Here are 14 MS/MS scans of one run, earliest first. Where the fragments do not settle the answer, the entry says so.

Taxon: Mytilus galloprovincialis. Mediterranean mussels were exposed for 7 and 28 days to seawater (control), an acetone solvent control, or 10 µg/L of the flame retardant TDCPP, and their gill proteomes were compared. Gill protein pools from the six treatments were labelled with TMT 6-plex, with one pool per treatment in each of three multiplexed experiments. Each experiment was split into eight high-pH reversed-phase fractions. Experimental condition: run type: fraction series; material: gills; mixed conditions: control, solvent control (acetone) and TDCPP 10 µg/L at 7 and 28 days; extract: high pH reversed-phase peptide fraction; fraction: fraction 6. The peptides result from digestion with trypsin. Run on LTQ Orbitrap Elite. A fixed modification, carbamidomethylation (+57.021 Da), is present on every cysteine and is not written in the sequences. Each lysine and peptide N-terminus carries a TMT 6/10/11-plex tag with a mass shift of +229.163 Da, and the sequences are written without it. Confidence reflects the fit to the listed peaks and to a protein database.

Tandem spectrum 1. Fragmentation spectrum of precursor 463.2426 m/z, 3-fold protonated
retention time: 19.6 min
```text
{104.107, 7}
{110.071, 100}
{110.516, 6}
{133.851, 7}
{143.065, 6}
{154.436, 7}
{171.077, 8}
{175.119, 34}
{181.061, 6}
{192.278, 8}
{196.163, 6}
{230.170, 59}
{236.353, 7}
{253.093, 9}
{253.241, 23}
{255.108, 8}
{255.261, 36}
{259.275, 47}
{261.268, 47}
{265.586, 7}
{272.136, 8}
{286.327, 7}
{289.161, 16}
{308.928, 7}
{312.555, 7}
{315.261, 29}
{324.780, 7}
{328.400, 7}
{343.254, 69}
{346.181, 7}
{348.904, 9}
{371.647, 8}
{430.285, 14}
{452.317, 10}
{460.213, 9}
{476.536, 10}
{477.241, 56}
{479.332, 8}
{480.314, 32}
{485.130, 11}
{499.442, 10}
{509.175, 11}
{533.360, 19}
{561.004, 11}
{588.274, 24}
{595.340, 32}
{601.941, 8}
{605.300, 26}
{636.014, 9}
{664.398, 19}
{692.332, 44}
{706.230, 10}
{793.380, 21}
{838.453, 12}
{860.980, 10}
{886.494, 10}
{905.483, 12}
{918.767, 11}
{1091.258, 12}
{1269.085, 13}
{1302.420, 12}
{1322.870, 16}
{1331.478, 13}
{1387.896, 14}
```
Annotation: y1+ 175.119 | y2+ 289.161 | y4+ 477.241 | y5+ 605.300 | y6+ 692.332 | y7+ 793.380 | b1+ 343.254 | b2+ 480.314 | b3+ 595.340 | y2-NH3+ 272.136 | y4-NH3+ 460.213 | y5-NH3+ 588.274 | a1+ 315.261 | a2+ 452.317 | int. HD 253.093 | Imm-H 110.071 | cleaved tag 230.170
Suggested sequence: IHDTSQSTNR [high, 99%]
Backbone bonds with an ion: 8 of 9
Organism: Mytilus galloprovincialis
Precursor neutral mass: 1386.706 Da
Residues the ladder does not order: S7-T8

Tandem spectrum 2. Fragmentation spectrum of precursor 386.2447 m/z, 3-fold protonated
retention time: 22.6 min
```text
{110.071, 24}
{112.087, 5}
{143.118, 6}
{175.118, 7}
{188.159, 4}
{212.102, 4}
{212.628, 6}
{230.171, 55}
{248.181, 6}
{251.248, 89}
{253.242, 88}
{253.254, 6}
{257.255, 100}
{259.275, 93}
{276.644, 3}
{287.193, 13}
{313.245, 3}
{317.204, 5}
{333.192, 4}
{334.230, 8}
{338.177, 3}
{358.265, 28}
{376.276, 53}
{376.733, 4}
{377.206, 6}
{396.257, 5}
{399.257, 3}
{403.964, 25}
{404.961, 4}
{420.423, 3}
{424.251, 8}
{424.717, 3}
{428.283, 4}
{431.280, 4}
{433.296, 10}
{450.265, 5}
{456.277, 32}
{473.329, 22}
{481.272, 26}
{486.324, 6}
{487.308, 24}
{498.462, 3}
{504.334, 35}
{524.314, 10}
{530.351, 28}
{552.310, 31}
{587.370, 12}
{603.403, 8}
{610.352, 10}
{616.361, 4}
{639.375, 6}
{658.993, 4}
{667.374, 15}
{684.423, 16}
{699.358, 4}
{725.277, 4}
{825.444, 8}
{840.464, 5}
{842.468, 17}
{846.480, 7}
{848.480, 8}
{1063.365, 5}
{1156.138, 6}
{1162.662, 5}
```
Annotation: y1+ 376.276 | y2+ 473.329 | y3+ 530.351 | y4+ 587.370 | y5+ 684.423 | b1+ 317.204 | y1-H2O+ 358.265 | b2-NH3+ 456.277 | b4-NH3+ 610.352 | b5-NH3+ 667.374 | Imm-R-NH3 112.087 | cleaved tag 230.171
Suggested sequence: SRPGGPK [high, 99%]
Backbone bonds with an ion: 6 of 6
Organism: Mytilus galloprovincialis
Precursor neutral mass: 1155.712 Da
Residues the ladder does not order: none

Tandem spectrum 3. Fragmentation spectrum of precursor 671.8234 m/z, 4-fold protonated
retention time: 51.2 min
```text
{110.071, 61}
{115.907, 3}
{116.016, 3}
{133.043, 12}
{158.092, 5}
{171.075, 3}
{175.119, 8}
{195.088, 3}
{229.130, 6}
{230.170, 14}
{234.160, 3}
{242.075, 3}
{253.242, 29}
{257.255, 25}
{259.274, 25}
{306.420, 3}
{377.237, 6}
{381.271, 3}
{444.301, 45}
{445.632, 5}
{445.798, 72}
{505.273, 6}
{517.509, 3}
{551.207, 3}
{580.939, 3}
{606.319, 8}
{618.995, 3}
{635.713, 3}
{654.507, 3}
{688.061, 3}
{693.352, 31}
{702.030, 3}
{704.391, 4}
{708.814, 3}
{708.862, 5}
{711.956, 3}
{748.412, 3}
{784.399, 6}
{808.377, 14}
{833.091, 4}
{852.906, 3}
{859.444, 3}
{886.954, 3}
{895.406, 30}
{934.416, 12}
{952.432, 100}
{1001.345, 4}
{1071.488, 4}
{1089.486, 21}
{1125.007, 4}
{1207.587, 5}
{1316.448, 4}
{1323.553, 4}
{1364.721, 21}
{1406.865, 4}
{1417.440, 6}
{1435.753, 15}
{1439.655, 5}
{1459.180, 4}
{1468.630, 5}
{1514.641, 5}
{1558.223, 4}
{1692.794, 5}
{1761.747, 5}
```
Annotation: y1+ 175.119 | y5+ 505.273 | y6+ 606.319 | y7+ 693.352 | y8+ 808.377 | y9+ 895.406 | y10+ 952.432 | y11+ 1089.486 | b1+ 377.237 | b8+ 1364.721 | b9+ 1435.753 | y1-NH3+ 158.092 | y2-NH3+ 229.130 | y10-H2O+ 934.416 | y11-H2O+ 1071.488 | int. HG 195.088 | Imm-H 110.071 | Imm-C(cam) 133.043 | cleaved tag 230.170
Suggested sequence: FGKDNTENACHGSDSTTSAAR [high, 99%]
Backbone bonds with an ion: 11 of 20
Organism: Mytilus galloprovincialis
Precursor neutral mass: 2683.264 Da
Residues the ladder does not order: G2-N8, T17-A20

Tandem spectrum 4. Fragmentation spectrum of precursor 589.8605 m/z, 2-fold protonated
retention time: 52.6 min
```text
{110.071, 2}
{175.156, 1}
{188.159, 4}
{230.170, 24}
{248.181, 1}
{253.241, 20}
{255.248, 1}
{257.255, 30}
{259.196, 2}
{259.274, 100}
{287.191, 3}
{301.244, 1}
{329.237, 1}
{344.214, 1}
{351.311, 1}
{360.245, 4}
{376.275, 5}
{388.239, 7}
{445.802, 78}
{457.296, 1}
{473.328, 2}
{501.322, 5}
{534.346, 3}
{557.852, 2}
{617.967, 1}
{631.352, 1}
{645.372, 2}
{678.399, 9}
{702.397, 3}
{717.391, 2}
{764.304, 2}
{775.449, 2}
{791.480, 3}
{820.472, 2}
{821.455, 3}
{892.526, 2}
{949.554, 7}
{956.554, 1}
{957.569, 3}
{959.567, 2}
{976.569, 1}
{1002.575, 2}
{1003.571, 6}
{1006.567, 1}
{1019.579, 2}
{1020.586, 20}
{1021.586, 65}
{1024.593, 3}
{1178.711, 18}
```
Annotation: y1+ 376.275 | y3+ 534.346 | y5+ 678.399 | y6+ 791.480 | y7+ 892.526 | b1+ 287.191 | b2+ 388.239 | b3+ 501.322 | b5+ 645.372 | b6+ 702.397 | a1+ 259.196 | a2+ 360.245 | a3+ 473.328 | p+ 1178.711 | cleaved tag 230.170
Suggested sequence: GTLSGGTK [fairly high, 90%]
Backbone bonds with an ion: 6 of 7
Precursor neutral mass: 1177.706 Da
Residues the ladder does not order: S4-G5

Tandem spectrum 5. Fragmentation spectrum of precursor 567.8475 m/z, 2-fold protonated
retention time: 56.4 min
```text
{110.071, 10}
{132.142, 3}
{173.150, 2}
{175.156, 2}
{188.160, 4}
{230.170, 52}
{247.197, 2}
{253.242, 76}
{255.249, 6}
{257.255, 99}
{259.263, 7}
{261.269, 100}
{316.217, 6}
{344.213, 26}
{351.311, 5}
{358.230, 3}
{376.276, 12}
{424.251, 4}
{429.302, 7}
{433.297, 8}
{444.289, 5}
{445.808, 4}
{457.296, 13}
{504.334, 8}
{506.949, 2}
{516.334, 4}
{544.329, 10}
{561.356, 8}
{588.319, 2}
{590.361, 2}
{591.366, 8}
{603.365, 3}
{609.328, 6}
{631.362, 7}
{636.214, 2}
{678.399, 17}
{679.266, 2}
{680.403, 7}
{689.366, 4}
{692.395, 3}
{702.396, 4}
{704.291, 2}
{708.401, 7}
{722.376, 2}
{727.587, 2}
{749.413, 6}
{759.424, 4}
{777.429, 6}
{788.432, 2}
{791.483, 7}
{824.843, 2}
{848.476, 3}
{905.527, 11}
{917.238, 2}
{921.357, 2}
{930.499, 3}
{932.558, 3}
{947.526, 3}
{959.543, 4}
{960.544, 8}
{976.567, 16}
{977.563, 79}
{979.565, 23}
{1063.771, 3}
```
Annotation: y1+ 376.276 | y2+ 433.297 | y4+ 591.366 | y5+ 678.399 | y6+ 791.483 | b1+ 344.213 | b2+ 457.296 | b3+ 544.329 | b5+ 702.396 | b6+ 759.424 | a1+ 316.217 | a2+ 429.302 | a3+ 516.334 | cleaved tag 230.170
Suggested sequence: NLSASGK [medium, 75%]; or NLSSAGK [very low, 20%]
The peaks leave doubt about the order of one residue pair.
Precursor neutral mass: 1133.680 Da

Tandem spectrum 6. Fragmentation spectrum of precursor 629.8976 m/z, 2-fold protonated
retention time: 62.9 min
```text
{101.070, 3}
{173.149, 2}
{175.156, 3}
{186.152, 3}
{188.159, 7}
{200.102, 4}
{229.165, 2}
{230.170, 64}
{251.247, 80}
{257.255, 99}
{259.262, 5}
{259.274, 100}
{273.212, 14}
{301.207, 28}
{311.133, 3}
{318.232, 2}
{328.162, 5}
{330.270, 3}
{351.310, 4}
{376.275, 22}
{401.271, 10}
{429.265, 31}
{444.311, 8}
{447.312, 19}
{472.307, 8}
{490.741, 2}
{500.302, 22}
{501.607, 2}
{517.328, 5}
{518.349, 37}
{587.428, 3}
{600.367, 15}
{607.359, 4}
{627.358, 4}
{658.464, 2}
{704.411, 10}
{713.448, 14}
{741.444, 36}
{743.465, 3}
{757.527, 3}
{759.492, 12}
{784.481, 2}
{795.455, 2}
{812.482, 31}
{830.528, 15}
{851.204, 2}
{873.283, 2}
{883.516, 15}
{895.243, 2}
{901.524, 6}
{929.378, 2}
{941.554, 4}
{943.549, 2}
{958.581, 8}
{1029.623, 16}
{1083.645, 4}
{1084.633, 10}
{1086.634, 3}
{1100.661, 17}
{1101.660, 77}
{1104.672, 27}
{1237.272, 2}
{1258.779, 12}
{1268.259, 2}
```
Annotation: y1+ 376.275 | y2+ 447.312 | y3+ 518.349 | y5+ 759.492 | y6+ 830.528 | y7+ 958.581 | b1+ 301.207 | b2+ 429.265 | b3+ 500.302 | b5+ 741.444 | b6+ 812.482 | b7+ 883.516 | y7-NH3+ 941.554 | b6-NH3+ 795.455 | a1+ 273.212 | a2+ 401.271 | a3+ 472.307 | a5+ 713.448 | p+ 1258.779 | int. QAQ 328.162 | Imm-Q 101.070 | cleaved tag 230.170
Suggested sequence: AQAQIAAK [high, 99%]
Backbone bonds with an ion: 6 of 7
Organism: Mytilus galloprovincialis
Precursor neutral mass: 1257.781 Da
Residues the ladder does not order: Q4-I5

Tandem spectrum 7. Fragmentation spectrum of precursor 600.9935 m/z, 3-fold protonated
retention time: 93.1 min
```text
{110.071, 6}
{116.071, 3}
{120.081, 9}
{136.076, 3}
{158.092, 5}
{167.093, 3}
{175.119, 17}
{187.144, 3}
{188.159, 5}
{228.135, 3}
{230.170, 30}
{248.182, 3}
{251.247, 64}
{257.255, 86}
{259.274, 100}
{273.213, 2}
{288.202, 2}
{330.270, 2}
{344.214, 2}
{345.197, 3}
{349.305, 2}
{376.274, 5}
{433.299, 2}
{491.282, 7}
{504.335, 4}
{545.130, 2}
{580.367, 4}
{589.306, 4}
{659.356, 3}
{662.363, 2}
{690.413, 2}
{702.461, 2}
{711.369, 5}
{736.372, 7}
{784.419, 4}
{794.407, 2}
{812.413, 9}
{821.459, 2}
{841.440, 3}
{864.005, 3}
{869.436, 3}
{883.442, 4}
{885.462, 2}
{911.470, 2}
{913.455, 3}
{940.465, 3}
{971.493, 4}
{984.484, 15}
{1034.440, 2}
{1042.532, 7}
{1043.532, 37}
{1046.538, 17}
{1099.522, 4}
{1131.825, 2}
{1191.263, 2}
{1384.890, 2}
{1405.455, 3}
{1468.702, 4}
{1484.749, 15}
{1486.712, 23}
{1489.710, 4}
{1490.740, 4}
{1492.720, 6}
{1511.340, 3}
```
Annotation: y1+ 175.119 | y5+ 589.306 | y6+ 736.372 | y7+ 883.442 | y8+ 984.484 | y9+ 1099.522 | b1+ 345.197 | b2+ 702.461 | y1-NH3+ 158.092 | Imm-F 120.081 | cleaved tag 230.170
Suggested sequence: DKDTFFTNAQR [fairly high, 90%]
Backbone bonds with an ion: 7 of 10
Organism: Mytilus galloprovincialis
Precursor neutral mass: 1799.959 Da
Residues the ladder does not order: T7-Q10

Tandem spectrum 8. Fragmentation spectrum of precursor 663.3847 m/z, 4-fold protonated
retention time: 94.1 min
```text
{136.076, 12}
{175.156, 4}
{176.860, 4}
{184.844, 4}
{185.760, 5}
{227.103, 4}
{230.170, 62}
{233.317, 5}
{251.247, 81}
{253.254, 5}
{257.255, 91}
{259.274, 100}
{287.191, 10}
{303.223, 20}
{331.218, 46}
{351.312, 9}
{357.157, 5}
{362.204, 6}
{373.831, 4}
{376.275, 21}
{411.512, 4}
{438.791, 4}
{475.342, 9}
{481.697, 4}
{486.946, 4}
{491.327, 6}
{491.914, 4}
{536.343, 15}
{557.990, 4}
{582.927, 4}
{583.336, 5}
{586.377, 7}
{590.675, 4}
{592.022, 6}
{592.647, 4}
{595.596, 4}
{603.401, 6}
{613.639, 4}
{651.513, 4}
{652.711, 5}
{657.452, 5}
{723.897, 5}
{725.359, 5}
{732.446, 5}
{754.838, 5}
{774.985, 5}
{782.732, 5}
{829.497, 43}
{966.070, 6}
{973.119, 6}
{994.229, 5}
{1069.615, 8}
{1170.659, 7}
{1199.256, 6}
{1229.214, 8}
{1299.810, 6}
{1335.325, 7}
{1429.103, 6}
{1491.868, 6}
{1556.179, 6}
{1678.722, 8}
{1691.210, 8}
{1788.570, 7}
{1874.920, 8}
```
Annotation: y1+ 376.275 | y2+ 475.342 | y3+ 603.401 | y4+ 732.446 | y5+ 829.497 | b1+ 331.218 | y3-NH3+ 586.377 | y7-NH3+ 1069.615 | a1+ 303.223 | Imm-Y 136.076 | cleaved tag 230.170
Suggested sequence: TPPYKDQYITRPEQVK [fairly high, 90%]
Backbone bonds with an ion: 6 of 15
Precursor neutral mass: 2649.510 Da
Residues the ladder does not order: P2-R11

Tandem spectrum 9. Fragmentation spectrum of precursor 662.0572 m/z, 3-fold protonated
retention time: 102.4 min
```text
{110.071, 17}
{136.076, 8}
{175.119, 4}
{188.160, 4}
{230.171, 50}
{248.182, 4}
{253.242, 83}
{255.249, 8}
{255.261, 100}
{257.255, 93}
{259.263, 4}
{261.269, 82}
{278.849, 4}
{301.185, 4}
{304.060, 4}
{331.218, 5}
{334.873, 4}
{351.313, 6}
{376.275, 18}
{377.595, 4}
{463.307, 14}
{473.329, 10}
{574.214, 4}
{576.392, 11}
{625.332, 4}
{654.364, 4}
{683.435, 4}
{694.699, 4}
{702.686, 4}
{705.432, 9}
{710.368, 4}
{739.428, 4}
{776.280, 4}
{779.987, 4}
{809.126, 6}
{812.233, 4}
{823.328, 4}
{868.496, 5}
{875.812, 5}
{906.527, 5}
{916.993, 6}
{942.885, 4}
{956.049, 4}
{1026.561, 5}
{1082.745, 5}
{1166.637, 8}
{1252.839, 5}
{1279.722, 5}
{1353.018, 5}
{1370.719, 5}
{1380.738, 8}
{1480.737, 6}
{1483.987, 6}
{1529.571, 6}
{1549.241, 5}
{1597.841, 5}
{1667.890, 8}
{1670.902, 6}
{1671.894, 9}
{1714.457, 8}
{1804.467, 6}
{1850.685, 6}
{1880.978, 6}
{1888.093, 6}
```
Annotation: y1+ 376.275 | y2+ 463.307 | y3+ 576.392 | y4+ 705.432 | y5+ 868.496 | y7+ 1026.561 | b7+ 1279.722 | a1+ 331.218 | Imm-Y 136.076 | cleaved tag 230.171
Suggested sequence: EKIESAYEISK [fairly high, 90%]
Backbone bonds with an ion: 6 of 10
Organism: Mytilus galloprovincialis
Precursor neutral mass: 1983.150 Da
Residues the ladder does not order: E1-E4, S5-A6

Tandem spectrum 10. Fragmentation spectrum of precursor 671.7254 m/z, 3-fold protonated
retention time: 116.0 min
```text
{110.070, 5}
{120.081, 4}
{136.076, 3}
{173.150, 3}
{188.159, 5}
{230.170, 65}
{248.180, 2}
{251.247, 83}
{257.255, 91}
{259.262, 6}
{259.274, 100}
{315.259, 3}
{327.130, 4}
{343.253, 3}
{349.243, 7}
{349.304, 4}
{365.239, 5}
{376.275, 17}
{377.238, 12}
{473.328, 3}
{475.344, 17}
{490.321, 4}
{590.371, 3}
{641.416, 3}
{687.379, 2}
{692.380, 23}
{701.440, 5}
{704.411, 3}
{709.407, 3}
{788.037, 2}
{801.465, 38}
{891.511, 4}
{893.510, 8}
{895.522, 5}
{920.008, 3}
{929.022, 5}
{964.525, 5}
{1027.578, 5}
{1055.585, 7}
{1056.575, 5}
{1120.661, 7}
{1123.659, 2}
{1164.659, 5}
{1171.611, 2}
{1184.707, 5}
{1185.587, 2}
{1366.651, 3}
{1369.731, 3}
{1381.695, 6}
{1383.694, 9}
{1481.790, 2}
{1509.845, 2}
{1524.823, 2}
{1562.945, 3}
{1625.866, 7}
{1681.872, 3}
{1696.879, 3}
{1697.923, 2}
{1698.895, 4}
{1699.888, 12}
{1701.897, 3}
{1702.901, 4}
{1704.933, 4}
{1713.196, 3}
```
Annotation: y1+ 376.275 | y2+ 475.344 | y3+ 590.371 | y4+ 704.411 | y5+ 801.465 | y6+ 964.525 | b1+ 377.238 | b2+ 490.321 | b4+ 692.380 | y4-NH3+ 687.379 | a1+ 349.243 | int. PND 327.130 | Imm-F 120.081 | Imm-Y 136.076 | cleaved tag 230.170
Suggested sequence: FLSDKYPNDVK [high, 99%]
Backbone bonds with an ion: 9 of 10
Organism: Mytilus galloprovincialis
Precursor neutral mass: 2012.154 Da
Residues the ladder does not order: S3-D4

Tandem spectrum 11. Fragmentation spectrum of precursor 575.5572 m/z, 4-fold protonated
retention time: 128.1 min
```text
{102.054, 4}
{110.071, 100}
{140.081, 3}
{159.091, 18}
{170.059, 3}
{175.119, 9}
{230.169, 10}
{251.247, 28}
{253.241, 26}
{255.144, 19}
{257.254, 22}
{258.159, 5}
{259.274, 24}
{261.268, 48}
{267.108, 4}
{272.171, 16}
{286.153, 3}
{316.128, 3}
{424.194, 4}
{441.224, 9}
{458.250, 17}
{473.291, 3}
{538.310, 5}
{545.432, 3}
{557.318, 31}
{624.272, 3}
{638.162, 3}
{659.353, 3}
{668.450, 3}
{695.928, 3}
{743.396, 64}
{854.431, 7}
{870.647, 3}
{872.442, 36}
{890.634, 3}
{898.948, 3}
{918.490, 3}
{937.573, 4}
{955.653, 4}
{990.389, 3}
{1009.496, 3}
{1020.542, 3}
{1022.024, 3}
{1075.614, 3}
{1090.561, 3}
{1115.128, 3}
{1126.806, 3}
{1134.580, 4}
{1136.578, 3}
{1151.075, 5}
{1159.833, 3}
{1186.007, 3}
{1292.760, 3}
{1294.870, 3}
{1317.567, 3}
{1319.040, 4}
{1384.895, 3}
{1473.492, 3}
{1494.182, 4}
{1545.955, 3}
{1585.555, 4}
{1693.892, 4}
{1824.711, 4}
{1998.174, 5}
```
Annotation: y1+ 175.119 | y2+ 272.171 | y3+ 458.250 | y4+ 557.318 | y5+ 743.396 | y6+ 872.442 | y7+ 1009.496 | b5+ 1075.614 | b5++ 538.310 | y2-NH3+ 255.144 | y3-NH3+ 441.224 | y6-H2O+ 854.431 | int. WV-CO 258.159 | int. HE 267.108 | int. WV 286.153 | int. EW 316.128 | int. KD 473.291 | Imm-E 102.054 | Imm-H 110.071 | Imm-W 159.091 | cleaved tag 230.169
Suggested sequence: MKDLETNHEWVWPR [high, 99%]
Backbone bonds with an ion: 8 of 13
Organism: Mytilus galloprovincialis
Precursor neutral mass: 2298.200 Da
Residues the ladder does not order: M1-E5, T6-N7

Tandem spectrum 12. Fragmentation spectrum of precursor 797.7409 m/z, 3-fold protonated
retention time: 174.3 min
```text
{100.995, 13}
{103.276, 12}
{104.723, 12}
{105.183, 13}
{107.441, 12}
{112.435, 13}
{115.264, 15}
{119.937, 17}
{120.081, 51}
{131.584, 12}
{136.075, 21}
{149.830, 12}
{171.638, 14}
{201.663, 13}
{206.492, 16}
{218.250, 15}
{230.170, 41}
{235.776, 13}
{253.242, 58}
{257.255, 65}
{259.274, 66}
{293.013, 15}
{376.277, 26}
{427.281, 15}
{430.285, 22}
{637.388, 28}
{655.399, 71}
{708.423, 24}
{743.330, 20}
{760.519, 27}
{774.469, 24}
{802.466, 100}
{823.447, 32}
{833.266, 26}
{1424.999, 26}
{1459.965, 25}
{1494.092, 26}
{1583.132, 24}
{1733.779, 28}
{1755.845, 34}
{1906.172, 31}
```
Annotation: y1+ 376.277 | y3+ 637.388 | y4+ 708.423 | y5+ 823.447 | b2+ 430.285 | b4+ 655.399 | b5+ 802.466 | a5+ 774.469 | Imm-F 120.081 | Imm-Y 136.075 | cleaved tag 230.170
Suggested sequence: LSPQFLCSYDQDAFNK [fairly high, 90%]
Backbone bonds with an ion: 7 of 15
Organism: Mytilus galloprovincialis
Precursor neutral mass: 2390.201 Da
Residues the ladder does not order: L1-S2, P3-Q4, L6-Q11, F14-N15

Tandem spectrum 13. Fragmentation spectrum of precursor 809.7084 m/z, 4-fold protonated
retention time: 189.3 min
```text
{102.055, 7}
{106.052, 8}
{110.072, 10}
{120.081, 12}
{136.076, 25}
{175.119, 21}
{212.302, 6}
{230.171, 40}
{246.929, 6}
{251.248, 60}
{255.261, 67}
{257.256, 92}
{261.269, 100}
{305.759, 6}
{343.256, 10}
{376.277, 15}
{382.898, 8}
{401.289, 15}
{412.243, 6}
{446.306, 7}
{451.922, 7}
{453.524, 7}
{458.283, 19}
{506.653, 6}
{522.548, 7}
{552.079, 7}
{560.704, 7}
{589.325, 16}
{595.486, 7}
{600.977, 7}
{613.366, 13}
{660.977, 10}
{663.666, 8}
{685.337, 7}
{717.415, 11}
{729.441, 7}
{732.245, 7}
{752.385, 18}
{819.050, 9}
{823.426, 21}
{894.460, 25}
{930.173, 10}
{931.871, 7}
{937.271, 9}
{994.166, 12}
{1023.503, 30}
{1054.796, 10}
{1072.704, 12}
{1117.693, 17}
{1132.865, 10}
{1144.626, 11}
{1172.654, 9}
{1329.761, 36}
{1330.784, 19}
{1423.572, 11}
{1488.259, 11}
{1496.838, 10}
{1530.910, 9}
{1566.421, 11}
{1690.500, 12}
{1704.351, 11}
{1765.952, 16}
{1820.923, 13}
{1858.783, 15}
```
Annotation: y1+ 175.119 | y3+ 401.289 | y5+ 613.366 | y7+ 1117.693 | y9+ 1329.761 | b1+ 343.256 | b2+ 458.283 | b3+ 589.325 | b4+ 752.385 | b5+ 823.426 | b6+ 894.460 | b7+ 1023.503 | int. KPDF 717.415 | Imm-E 102.055 | Imm-F 120.081 | Imm-Y 136.076 | cleaved tag 230.171
Suggested sequence: LDMYAAEINDAIKPDFKPDIIR [high, 99%]
Backbone bonds with an ion: 12 of 21
Organism: Mytilus galloprovincialis
Precursor neutral mass: 3234.804 Da
Residues the ladder does not order: I8-K13, P14-D15, F16-K17, P18-D19

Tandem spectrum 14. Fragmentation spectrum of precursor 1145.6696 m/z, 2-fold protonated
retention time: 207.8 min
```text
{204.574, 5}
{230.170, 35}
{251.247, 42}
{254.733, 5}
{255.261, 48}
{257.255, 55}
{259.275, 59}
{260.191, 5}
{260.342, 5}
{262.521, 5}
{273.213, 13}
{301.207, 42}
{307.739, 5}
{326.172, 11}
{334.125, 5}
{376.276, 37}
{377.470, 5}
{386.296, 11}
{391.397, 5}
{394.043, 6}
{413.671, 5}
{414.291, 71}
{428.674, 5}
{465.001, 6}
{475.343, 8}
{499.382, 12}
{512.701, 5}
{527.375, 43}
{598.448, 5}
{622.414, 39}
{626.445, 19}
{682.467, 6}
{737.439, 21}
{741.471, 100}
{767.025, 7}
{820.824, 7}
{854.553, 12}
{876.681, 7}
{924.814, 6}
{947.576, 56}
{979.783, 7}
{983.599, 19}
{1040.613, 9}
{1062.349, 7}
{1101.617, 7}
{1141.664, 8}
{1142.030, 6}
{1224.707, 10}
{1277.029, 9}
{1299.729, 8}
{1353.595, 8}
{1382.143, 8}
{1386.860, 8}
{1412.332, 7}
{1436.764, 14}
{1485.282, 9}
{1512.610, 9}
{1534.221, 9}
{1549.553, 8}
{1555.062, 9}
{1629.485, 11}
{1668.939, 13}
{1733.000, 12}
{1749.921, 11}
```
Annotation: y1+ 376.276 | y2+ 475.343 | y3+ 622.414 | y4+ 737.439 | y6+ 947.576 | b1+ 301.207 | b2+ 414.291 | b3+ 527.375 | b4+ 626.445 | b5+ 741.471 | b6+ 854.553 | b7+ 983.599 | b8+ 1040.613 | b9+ 1141.664 | b10-H2O+ 1224.707 | a1+ 273.213 | a2+ 386.296 | a3+ 499.382 | a4+ 598.448 | int. PID 326.172 | cleaved tag 230.170
Suggested sequence: ALIVDIEGTTTPIDFVK [high, 99%]
Backbone bonds with an ion: 14 of 16
Organism: Mytilus galloprovincialis
Precursor neutral mass: 2289.325 Da
Residues the ladder does not order: P12-I13